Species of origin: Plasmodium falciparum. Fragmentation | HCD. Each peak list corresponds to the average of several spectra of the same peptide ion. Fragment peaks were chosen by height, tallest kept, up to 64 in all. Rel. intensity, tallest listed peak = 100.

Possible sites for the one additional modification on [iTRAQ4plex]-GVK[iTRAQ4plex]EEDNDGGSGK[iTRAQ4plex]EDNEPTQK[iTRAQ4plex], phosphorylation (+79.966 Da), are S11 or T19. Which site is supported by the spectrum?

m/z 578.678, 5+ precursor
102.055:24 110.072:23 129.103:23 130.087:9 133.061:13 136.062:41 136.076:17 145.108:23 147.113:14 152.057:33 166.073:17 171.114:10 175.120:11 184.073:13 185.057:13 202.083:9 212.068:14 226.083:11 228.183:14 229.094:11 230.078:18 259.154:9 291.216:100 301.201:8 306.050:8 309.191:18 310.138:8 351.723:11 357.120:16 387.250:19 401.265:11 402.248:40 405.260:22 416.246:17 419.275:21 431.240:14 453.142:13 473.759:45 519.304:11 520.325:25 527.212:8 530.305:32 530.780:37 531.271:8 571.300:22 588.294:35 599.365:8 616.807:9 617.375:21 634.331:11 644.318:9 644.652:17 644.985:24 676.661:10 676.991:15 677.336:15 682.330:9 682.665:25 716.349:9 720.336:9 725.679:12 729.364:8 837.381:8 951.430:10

A fit to y4²⁺ at 309.191, y3 at 520.325 and y4 at 617.375 is obtained with S11 and not with T19. site: S11 | peptide: [iTRAQ4plex]-GVK[iTRAQ4plex]EEDNDGGS[Phospho]GK[iTRAQ4plex]EDNEPTQK[iTRAQ4plex].

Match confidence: 0.99
Ions assigned: y1 (291.216), b6²⁺ (473.759), y2-NH3 (402.248), b7²⁺ (530.780), b8²⁺ (588.294), y3 (520.325), immonium E (102.055), cleaved tag (145.108), y2 (419.275), y4 (617.375), DGG internal (230.078), y4²⁺ (309.191), b5²⁺ (416.246), b4²⁺ (351.723), y2-H2O (401.265), b9²⁺ (616.807), b2 (301.201), y4-H2O (599.365)